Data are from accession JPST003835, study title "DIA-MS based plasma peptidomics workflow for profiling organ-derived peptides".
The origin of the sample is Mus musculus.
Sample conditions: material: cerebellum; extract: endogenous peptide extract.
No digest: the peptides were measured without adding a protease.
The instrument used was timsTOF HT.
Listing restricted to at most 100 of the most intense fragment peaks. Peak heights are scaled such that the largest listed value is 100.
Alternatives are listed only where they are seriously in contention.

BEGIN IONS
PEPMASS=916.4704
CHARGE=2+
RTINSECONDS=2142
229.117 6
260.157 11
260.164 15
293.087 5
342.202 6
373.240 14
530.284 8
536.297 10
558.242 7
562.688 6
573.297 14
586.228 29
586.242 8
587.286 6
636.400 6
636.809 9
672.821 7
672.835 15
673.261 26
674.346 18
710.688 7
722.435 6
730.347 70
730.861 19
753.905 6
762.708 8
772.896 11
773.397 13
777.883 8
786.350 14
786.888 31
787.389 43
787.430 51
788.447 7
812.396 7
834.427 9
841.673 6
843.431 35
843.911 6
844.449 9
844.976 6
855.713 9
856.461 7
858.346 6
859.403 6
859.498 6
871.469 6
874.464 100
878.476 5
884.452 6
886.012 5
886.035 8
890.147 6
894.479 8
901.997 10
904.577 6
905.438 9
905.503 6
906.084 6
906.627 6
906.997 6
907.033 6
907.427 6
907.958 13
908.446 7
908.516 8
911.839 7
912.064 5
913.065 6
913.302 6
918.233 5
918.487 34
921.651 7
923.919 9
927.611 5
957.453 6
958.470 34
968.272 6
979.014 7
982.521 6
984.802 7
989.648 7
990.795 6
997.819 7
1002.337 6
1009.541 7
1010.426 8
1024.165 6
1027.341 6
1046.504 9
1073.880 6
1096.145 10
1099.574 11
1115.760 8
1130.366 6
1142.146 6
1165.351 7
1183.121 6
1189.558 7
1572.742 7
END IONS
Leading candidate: STDLRTISPQNMDILQ [very high, 99%]
Formula: C76H130N22O28S; Theoretical neutral mass: 1830.9146 Da; Explained intensity: 45%; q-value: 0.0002; From protein: Alpha-N-acetylgalactosaminidase (Naga, Q9QWR8); Location: 283-298; Residues whose order the peaks leave open: S1-R5, P9-Q10, N11-M12
Annotated peaks:
ion	m/z
y_2	260.164
internal DIL	342.202
y_3	373.240
b_5	573.297
internal PQNMD	586.228
b_12²⁺	672.835
b_6	674.346
b_13²⁺	730.347
b_14-H2O²⁺	777.883
b_14²⁺	786.888
b_14²⁺ isotope	787.389
b_7	787.430
b_15-H2O²⁺	834.427
b_15²⁺	843.431
b_8-H2O	856.461
b_8	874.464
p-NH3²⁺	907.958
y_8	958.470
b_10	1099.574